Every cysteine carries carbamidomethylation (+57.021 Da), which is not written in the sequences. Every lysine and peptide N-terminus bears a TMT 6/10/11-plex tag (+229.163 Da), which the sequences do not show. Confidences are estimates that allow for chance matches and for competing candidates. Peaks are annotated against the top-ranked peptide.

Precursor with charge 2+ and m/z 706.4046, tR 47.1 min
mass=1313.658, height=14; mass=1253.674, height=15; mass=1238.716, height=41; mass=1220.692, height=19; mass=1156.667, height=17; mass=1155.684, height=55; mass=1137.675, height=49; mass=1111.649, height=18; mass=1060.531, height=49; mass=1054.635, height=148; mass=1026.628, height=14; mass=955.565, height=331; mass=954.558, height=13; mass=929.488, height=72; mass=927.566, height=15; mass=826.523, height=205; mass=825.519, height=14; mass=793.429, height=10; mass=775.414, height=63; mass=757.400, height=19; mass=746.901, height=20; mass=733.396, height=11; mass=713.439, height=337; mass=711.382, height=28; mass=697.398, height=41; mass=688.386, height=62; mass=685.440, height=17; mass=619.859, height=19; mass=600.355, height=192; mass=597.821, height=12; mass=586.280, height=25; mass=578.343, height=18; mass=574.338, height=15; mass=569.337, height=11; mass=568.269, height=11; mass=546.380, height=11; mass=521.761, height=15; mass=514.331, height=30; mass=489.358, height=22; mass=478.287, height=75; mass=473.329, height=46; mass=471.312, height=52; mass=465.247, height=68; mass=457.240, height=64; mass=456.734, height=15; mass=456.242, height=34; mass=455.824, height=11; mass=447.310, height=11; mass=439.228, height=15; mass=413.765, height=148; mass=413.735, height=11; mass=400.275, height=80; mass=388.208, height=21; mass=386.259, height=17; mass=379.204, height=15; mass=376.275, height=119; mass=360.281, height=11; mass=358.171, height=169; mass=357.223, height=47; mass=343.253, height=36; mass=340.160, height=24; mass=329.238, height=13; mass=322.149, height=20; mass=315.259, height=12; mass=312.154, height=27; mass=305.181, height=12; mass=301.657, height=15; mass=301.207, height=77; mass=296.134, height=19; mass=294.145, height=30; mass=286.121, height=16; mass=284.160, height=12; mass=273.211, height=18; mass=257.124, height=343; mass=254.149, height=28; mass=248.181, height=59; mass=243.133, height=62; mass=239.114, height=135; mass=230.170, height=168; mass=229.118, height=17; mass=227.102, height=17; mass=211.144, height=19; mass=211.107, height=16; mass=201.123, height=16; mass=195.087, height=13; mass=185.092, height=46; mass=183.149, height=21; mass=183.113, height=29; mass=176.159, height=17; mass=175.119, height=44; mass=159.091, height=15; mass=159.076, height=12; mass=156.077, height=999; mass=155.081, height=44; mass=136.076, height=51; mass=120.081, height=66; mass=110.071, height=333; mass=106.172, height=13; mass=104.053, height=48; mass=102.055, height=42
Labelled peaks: 156.077 y1 +H; 257.124 y2 +T; 358.171 y3 +T; 457.240 y4 +V; 586.280 y5 +E; 301.207 b1 +A; 400.275 b2 +V; 471.312 b3 +A; 600.355 b4 +E; 713.439 b5 +I; 826.523 b6 +L; 955.565 b7 +E; 1054.635 b8 +V; 1155.684 b9 +T; 239.114 y2-H2O; 340.160 y3-H2O; 439.228 y4-H2O; 568.269 y5-H2O; 1137.675 b9-H2O; 1238.716 b10-H2O; 273.211 a1; 685.440 a5; 927.566 a7; 697.398 parent-H2O++; 183.113 int. VT-H2O; 201.123 int. VT; 211.107 int. EV-H2O; 229.118 int. EV; 243.133 int. EI; 102.055 immonium E; 110.071 immonium H; 230.170 intact tag
Candidates, best first:
1. AVAEILEVTTH: 99%
Modifications: only the fixed ones | Formula: C60[13C]4H107N14[15N]O20 | Calculated monoisotopic mass: 1410.7921 Da | Precursor error: +1.8 ppm | Matched intensity: 67% | Backbone bonds with an ion: 10 of 10 | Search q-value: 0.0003 | Residues the ladder does not order: none

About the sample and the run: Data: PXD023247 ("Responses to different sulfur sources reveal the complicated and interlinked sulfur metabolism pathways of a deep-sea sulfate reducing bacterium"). The analysed material came from Oceanidesulfovibrio marinus. Sample details: run type: fraction series; strain: CS1; material: cells. Proteins were proteolysed with trypsin. Spectra were recorded on Q Exactive Plus using HCD fragmentation.